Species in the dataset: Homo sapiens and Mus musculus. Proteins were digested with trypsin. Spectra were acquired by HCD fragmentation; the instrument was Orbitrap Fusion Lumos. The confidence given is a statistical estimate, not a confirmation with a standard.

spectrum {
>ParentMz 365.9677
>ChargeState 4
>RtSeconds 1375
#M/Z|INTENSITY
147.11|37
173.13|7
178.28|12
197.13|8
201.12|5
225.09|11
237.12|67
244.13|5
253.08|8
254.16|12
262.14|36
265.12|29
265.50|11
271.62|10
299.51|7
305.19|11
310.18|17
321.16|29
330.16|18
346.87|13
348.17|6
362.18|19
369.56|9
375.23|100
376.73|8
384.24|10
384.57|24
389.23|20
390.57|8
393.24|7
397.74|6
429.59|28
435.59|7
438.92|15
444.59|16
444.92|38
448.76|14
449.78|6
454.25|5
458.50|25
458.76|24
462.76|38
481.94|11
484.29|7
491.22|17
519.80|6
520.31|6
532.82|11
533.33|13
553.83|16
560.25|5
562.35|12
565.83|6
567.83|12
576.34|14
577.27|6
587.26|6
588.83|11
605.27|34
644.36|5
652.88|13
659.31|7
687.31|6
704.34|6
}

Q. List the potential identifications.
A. RPVERRFPIYK [99%]

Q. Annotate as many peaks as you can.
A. y1+ = 147.11, b2+ = 254.16, b6+++ = 265.50, y2+ = 310.18, b8+++ = 346.87, b9+++ = 384.57, b6-NH3++ = 389.23, b6++ = 397.74, y10+++ = 435.59, b10+++ = 438.92, b7-NH3++ = 462.76, b8++ = 519.80, y4+ = 520.31, b9-NH3++ = 567.83, b9++ = 576.34, y10-NH3++ = 644.36, y10++ = 652.88

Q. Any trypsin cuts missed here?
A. 2, namely after R5 and R6.